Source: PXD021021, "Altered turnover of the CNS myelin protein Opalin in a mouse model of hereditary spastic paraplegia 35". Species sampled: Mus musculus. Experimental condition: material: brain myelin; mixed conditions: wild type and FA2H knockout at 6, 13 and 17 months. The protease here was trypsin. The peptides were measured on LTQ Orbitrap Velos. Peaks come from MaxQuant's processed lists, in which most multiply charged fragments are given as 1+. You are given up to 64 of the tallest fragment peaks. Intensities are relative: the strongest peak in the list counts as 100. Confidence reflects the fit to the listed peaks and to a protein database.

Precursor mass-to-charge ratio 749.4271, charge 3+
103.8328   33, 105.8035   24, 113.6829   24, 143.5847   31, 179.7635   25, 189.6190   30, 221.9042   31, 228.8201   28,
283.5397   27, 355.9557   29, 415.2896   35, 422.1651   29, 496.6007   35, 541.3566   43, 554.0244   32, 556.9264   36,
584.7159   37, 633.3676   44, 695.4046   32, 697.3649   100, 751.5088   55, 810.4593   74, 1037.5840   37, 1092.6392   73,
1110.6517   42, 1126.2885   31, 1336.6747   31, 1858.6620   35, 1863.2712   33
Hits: {"(tmt)-IPTPLNTSGVQVIC(pam)M(ox)K(tmt)": 0.90}
Molecular formula: C93[13C]8H174N22[15N]2O28S2 | Explained intensity: 26% | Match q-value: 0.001 | Protein: AP-2 complex subunit mu (Ap2m1, P84091) | Residues: 324-339 | Species: Mus musculus | Stretches of unproven order: I1-T3, P4-G9, Q11-I13, C14-K16
Annotation:
697.3649	y3
1037.5840	y6
541.3566	b3
1110.6517	b9
1092.6392	b9-H2O